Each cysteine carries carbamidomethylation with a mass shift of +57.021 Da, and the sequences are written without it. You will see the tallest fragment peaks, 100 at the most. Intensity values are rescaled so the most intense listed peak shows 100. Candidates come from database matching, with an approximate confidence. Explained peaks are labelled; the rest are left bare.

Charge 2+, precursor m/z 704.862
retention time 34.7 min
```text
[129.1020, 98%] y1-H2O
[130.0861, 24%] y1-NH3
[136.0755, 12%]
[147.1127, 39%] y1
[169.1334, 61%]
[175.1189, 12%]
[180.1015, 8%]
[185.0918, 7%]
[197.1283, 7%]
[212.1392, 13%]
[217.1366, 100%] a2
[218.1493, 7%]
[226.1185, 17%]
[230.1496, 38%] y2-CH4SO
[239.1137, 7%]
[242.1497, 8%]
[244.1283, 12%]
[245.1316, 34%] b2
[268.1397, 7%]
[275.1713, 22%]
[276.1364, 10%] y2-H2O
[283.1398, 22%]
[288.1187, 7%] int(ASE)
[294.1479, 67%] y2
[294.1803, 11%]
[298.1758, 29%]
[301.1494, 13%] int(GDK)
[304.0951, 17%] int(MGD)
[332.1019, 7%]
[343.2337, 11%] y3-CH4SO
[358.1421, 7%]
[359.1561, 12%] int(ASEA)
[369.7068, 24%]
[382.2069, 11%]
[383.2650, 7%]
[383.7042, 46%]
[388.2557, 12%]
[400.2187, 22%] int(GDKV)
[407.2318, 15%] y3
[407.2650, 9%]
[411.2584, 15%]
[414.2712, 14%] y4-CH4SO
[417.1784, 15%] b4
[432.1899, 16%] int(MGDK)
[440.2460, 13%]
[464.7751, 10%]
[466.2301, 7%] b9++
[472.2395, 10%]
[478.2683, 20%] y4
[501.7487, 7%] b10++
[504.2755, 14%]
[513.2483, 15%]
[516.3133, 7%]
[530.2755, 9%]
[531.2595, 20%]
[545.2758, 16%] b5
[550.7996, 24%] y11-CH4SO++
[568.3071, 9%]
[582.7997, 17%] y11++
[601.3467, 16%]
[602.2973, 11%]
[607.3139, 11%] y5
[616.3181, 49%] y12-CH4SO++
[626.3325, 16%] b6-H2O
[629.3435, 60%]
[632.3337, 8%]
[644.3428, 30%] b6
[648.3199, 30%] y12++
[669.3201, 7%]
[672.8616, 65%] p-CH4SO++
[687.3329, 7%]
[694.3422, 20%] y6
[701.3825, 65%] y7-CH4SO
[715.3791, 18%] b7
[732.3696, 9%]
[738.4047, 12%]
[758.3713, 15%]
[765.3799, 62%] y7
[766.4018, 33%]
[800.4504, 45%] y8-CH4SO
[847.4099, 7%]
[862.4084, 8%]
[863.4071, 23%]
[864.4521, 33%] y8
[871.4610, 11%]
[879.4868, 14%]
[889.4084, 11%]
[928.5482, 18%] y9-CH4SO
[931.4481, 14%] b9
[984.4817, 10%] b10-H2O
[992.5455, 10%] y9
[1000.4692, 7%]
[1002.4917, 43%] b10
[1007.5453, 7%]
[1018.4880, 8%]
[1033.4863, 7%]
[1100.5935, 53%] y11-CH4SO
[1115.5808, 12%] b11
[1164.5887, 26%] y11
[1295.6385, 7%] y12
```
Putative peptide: IMGDKVASEALM[+15.9949]K
Confidence in the match: 99%
PTMs: oxidation on M12
Chemical formula: C59H105N15O20S2
Calculated monoisotopic mass: 1407.7102 Da
Matched intensity: 62%
Bond coverage: 11 of 12
Source protein: Periostin (POSTN, Q15063)
Protein positions: 290-302

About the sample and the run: The specimen is from Homo sapiens. Experimental condition: clinical group: histologically normal; time: fetal; material: ovary; extract: basic reversed-phase peptide fractionation; method: basic reversed-phase fractionation, LTQ Orbitrap Elite; fraction: 11. Digested with trypsin. The data were collected using HCD fragmentation.